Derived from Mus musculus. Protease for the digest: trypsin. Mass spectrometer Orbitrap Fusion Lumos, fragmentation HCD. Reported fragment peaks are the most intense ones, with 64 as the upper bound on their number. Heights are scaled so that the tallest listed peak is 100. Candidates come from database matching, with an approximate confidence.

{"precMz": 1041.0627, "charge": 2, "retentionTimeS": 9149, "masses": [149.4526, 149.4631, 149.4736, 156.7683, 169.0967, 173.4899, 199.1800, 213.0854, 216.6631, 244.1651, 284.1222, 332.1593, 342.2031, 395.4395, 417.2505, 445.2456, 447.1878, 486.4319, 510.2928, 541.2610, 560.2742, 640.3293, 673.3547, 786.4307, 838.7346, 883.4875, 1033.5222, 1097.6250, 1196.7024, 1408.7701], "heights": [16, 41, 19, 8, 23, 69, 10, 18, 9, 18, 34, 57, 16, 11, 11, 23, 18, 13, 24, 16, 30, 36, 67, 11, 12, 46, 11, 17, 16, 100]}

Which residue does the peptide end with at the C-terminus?
Lysine, i.e. K.

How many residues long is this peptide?
19 amino acid residues.

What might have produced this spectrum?
ILDPAYPDVTLPLNSEVPK, probability 99%

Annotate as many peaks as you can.
1408.7701 b13, 673.3547 b6, 332.1593 internal PAY, 883.4875 y8, 640.3293 internal PLNSEV, 284.1222 internal DPA, 510.2928 b5, 169.0967 internal PA, 244.1651 y2, 213.0854 internal DP, 447.1878 internal DPAY, 1097.6250 y10, 342.2031 b3, 1196.7024 y11, 541.2610 internal PLNSE, 786.4307 y7, 199.1800 a2

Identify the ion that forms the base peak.
Peak at m/z 1408.7701, assigned b13: the first 13 residues (ILDPAYPDVTLPL), charge 1+.